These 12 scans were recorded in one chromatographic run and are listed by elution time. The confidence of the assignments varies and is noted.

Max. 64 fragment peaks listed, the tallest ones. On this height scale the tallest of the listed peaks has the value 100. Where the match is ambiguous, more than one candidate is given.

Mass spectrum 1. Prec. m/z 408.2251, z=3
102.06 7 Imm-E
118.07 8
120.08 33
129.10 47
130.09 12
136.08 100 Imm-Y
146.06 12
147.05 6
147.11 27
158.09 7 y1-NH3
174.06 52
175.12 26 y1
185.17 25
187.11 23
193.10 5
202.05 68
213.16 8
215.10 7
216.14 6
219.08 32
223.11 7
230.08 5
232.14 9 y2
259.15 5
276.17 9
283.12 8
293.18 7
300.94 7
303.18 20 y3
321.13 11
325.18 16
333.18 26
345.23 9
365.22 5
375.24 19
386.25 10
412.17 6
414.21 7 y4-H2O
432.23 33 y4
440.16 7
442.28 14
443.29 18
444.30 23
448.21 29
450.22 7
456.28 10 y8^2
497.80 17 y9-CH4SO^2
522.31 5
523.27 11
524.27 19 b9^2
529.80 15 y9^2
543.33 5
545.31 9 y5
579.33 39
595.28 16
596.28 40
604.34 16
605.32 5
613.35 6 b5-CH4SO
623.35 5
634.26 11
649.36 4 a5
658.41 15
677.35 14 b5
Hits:
#1 YM(ox)RPLIEAGR via the M+1 peak (high, 98%)
Modified residues: oxidation on M2
Bonds covered: 7 of 9
Source protein: DNA topoisomerase 4 subunit B (parE, A0ABS7V3Y2)
Taxon: Leuconostoc gelidum
Measured neutral mass: 1221.653 Da (M+1 peak)
Residues whose order the peaks leave open: R3-L5

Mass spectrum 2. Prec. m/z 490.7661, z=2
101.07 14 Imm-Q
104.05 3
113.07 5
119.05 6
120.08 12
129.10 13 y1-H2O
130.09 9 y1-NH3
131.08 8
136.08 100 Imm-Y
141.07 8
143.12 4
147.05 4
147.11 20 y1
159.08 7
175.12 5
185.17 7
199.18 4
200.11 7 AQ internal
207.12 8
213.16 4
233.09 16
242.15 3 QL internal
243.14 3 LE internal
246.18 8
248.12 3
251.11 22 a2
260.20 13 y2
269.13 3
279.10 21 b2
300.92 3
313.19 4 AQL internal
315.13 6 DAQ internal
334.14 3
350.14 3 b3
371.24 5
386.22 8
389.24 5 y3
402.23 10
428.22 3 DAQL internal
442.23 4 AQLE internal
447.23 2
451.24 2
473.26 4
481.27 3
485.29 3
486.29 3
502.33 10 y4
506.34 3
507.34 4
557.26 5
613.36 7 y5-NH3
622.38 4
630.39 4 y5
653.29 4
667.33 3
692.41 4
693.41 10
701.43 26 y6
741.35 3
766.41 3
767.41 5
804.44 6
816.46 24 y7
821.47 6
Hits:
#1 YDAQLELK via the M+1 peak (high, 99%)
Modified residues: none
Bonds covered: 7 of 7
Measured neutral mass: 979.518 Da (M+1 peak)
Residues whose order the peaks leave open: none

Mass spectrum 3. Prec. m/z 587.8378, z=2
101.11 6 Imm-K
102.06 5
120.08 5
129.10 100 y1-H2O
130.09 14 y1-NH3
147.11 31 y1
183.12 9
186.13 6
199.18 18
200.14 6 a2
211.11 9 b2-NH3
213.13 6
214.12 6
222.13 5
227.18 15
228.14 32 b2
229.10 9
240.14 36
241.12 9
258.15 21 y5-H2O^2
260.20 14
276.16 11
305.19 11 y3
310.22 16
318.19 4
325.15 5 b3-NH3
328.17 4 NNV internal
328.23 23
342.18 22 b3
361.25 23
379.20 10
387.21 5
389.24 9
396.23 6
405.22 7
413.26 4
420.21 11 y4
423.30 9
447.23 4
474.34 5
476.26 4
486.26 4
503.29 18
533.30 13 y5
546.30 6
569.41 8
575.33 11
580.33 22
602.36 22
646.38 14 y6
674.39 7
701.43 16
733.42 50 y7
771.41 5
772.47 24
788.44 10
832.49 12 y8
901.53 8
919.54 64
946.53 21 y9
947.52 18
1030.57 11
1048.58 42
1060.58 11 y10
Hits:
#1 INNVSIIDSAK via the M+1 peak (high, 99%)
Modified residues: none
Bonds covered: 9 of 10
Measured neutral mass: 1173.661 Da (M+1 peak)
Residues whose order the peaks leave open: S9-A10

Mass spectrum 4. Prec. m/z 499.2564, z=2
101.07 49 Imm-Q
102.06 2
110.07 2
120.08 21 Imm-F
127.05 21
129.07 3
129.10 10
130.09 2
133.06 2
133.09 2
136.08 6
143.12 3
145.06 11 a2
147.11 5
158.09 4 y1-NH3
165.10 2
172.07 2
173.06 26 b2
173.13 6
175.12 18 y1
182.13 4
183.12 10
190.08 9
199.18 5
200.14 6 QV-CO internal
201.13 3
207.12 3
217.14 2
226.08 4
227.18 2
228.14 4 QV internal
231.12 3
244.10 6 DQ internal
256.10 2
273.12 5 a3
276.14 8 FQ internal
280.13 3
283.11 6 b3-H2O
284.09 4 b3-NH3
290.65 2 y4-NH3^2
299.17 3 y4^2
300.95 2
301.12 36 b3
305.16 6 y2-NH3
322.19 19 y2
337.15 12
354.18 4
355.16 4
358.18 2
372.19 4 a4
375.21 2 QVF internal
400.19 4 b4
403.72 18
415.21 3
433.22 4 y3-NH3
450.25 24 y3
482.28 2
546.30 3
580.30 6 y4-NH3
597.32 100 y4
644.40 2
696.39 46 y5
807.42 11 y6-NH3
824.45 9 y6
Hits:
#1 GDQVFQFR via the M+1 peak (high, 99%)
Modified residues: none
Bonds covered: 6 of 7
Source protein: Uncharacterized protein (KII88_01590, A0AB35FXC0)
Taxon: Leuconostoc gelidum
Measured neutral mass: 996.498 Da (M+1 peak)
Residues whose order the peaks leave open: G1-D2

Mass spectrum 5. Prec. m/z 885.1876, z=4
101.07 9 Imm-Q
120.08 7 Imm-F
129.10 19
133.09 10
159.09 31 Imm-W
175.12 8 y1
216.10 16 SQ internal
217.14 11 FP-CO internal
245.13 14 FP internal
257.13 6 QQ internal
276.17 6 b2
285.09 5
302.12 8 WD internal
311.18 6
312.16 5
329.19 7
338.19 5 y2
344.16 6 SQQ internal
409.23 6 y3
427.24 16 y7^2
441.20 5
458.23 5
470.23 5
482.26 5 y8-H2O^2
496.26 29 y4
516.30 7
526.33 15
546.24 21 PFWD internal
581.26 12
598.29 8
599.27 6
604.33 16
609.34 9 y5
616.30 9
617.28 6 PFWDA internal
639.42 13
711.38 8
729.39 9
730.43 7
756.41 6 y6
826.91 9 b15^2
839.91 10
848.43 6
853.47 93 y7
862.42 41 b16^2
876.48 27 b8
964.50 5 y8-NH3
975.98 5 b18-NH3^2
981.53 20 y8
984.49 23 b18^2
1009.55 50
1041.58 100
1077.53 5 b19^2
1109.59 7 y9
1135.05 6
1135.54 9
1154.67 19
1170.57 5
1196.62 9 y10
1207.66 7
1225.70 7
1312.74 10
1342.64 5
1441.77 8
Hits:
#1 KFPTIMGTQHPDNANAPFWDASQQPFISAYR via the M+2 peak (high, 99%)
Modified residues: none
Bonds covered: 16 of 30
Source protein: Phosphoenolpyruvate carboxylase (ppcA, A0AB35G241)
Taxon: Leuconostoc gelidum
Measured neutral mass: 3536.721 Da (M+2 peak)
Residues whose order the peaks leave open: K1-F2, P3-T8, Q9-N15, P17-F18, D20-A21

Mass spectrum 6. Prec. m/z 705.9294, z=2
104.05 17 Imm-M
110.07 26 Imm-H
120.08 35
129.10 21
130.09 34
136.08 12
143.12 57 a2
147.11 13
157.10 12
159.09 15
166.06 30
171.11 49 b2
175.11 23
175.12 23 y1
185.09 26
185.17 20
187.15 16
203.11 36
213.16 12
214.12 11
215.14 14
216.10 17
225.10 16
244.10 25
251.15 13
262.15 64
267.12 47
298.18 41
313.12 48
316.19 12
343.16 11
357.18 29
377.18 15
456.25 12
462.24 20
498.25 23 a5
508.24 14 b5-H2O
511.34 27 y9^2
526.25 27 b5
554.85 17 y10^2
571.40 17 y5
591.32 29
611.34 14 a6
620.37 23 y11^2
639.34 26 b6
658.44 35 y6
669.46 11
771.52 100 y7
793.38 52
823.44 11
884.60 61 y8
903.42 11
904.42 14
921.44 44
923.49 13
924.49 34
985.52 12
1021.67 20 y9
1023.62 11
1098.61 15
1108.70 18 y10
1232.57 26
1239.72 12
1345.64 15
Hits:
#1 AVMSHIISGLLIR via the M+1 peak (high, 99%)
Modified residues: none
Bonds covered: 8 of 12
Measured neutral mass: 1409.844 Da (M+1 peak)
Residues whose order the peaks leave open: A1-V2, G9-I12

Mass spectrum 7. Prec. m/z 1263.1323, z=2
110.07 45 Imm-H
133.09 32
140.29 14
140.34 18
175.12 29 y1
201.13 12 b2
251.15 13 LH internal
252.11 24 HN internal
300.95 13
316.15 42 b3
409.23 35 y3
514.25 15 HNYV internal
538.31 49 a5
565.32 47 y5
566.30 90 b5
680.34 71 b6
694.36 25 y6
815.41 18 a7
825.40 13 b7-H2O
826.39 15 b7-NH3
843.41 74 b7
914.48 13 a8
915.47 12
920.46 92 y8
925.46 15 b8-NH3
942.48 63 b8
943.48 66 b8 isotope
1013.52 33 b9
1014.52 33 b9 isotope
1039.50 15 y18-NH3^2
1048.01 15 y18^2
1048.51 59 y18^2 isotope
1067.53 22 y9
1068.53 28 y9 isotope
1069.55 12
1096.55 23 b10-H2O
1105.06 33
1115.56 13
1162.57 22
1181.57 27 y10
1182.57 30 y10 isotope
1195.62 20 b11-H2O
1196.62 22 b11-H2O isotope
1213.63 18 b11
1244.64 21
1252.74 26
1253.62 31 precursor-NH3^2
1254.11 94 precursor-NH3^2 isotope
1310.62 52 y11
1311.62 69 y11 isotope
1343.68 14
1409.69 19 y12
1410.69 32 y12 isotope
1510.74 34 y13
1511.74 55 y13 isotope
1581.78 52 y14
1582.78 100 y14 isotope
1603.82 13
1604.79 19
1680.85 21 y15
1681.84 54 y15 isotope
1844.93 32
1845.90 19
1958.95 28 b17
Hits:
#1 TVDLHNYVATVENFPEEGVSFR via the M+2 peak (high, 99%)
Modified residues: none
Bonds covered: 17 of 21
Source protein: Adenine phosphoribosyltransferase (apt, A0ABM9V232)
Taxon: Leuconostoc gasicomitatum
Measured neutral mass: 2524.250 Da (M+2 peak)
Residues whose order the peaks leave open: T1-V2, P15-E16, G18-V19, S20-F21

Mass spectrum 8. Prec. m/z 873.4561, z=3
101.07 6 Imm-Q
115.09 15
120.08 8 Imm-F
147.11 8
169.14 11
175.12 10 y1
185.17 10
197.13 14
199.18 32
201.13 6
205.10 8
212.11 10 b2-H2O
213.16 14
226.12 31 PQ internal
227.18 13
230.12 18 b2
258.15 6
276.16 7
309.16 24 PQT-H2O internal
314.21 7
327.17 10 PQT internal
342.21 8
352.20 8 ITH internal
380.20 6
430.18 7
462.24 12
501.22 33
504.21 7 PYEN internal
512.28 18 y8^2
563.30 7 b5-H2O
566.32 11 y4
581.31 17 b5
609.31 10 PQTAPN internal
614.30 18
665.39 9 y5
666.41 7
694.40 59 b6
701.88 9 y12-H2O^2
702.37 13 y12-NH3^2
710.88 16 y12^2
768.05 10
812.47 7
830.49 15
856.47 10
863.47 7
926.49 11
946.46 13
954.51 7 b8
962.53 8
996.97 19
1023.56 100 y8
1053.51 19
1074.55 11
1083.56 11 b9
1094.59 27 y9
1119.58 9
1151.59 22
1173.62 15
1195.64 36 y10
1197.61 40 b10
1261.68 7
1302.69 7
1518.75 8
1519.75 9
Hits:
#1 TQITHIPYENPQTAPNFVMFLR via the M+1 peak (high, 98%)
Modified residues: none
Bonds covered: 12 of 21
Measured neutral mass: 2617.346 Da (M+1 peak)
Residues whose order the peaks leave open: T1-Q2, I3-H5, P7-Y8, P11-Q12, P15-F17, M19-L21

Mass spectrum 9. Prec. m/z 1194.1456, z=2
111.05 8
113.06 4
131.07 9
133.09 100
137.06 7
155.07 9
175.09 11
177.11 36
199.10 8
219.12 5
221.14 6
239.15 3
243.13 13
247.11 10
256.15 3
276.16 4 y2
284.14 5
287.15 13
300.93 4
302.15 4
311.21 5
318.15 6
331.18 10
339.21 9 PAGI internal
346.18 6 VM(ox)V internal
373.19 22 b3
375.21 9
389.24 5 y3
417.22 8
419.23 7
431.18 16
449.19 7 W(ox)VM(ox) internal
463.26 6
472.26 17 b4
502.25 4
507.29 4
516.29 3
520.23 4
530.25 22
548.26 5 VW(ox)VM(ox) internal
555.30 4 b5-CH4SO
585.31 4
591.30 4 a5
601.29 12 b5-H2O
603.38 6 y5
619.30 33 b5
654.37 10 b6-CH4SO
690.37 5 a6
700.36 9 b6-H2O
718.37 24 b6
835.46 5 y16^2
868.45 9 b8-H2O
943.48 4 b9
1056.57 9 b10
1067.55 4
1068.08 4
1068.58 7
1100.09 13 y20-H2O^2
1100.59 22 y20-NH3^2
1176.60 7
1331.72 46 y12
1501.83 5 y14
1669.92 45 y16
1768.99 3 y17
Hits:
#1 AVW(ox)VM(ox)VPAGIPTNSTIDTLIEK (low, 40%)
Measured neutral mass: 2386.277 Da

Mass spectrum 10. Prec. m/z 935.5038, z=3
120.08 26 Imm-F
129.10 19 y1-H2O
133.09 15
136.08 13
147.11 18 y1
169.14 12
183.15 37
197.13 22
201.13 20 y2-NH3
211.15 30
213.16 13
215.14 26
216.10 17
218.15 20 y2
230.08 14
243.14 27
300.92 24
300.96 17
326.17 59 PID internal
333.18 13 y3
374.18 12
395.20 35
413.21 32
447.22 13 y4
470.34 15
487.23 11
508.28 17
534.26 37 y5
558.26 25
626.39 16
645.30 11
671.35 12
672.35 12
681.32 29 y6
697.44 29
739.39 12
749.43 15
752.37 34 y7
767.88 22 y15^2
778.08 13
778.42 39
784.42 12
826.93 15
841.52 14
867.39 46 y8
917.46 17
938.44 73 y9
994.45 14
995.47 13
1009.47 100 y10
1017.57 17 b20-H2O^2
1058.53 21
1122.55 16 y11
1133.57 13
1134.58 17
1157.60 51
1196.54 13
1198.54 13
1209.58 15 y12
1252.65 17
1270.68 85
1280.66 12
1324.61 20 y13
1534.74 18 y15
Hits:
#1 KLMAEAGDKLVLPIDSLAADAFSNDAK via the M+1 peak (high, 99%)
Modified residues: none
Bonds covered: 14 of 26
Source protein: Phosphoglycerate kinase (pgk, A0AB35G0F9)
Taxon: Leuconostoc gelidum
Measured neutral mass: 2803.490 Da (M+1 peak)
Residues whose order the peaks leave open: K1-L12, P13-I14

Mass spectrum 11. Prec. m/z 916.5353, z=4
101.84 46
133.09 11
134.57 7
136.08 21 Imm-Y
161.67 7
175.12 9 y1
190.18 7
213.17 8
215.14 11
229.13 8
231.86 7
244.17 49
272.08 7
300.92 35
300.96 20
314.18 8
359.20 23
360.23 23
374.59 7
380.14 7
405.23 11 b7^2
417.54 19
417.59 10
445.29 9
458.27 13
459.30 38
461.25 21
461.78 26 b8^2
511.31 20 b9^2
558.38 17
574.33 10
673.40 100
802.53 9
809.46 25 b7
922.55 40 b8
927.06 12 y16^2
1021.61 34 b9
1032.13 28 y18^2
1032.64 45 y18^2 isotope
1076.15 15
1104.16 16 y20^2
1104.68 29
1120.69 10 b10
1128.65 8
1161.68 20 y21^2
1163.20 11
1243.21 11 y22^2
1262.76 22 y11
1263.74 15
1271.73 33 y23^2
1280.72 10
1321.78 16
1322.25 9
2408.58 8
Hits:
#1 IRVPEDVIVVGYDGSPIVQLLHPDLPTIIQPIR via the M+1 peak (fairly high, 90%)
Modified residues: none
Bonds covered: 11 of 32
Source protein: LacI family DNA-binding transcriptional regulator (KII88_01885, A0AB35FXQ3)
Taxon: Leuconostoc gelidum
Measured neutral mass: 3662.112 Da (M+1 peak)
Residues whose order the peaks leave open: I1-V7, G14-S15, P16-I17, V18-H22, P23-I32

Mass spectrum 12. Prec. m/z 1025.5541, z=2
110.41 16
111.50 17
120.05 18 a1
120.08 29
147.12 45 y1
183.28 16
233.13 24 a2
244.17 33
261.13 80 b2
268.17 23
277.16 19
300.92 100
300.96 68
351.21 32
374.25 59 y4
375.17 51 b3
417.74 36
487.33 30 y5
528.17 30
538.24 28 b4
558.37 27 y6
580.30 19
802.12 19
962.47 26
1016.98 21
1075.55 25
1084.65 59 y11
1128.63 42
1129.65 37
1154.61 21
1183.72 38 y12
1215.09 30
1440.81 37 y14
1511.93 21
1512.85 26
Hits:
#1 M(ox)LNYAEQVANDLLAIGAVK via the M+1 peak (high, 99%)
Modified residues: oxidation on M1
Bonds covered: 10 of 18
Source protein: Orotate phosphoribosyltransferase (pyrE, A0ABS7V3U6)
Taxon: Leuconostoc gelidum
Measured neutral mass: 2049.094 Da (M+1 peak)
Residues whose order the peaks leave open: M1-L2, E6-Q7, A9-L13, G16-V18

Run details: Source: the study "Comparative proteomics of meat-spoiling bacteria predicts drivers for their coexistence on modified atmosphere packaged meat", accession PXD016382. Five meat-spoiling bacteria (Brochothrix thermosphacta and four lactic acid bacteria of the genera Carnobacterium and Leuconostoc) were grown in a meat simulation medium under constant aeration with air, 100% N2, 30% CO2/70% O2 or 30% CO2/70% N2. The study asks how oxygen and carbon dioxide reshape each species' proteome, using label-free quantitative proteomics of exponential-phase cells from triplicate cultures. The sample: material: bacterial cells; medium: meat simulation medium; time: exponential growth phase. Protein digestion was performed with trypsin. MS instrument: Q Exactive HF-X | fragmentation: HCD.